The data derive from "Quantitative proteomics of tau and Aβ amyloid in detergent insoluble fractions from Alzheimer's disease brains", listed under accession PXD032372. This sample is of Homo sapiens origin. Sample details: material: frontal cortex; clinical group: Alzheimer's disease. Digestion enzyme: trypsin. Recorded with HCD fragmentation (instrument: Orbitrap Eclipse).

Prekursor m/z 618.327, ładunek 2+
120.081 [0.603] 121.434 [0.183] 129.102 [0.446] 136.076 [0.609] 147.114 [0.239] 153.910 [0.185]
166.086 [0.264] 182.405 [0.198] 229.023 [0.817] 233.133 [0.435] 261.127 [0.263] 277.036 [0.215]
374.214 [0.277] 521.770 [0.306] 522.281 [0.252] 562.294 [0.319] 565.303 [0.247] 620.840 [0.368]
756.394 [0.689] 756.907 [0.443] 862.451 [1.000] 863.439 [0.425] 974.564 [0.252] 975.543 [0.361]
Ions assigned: 129.102 [y1-H2O], 147.114 [y1], 233.133 [a2], 261.127 [b2], 374.214 [b3], 862.451 [y7], 975.543 [y8]
Interpretation: IM(ox)INILQSC(cam)K
Est. probability: 90%
Molecular formula: C52H94N14O16S2 | Intensity explained: 32% | Backbone bonds with an ion: 3 of 9 | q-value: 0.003 | Neutral mass: 1234.639 Da | Residues whose order the peaks leave open: I1-M2, N4-C9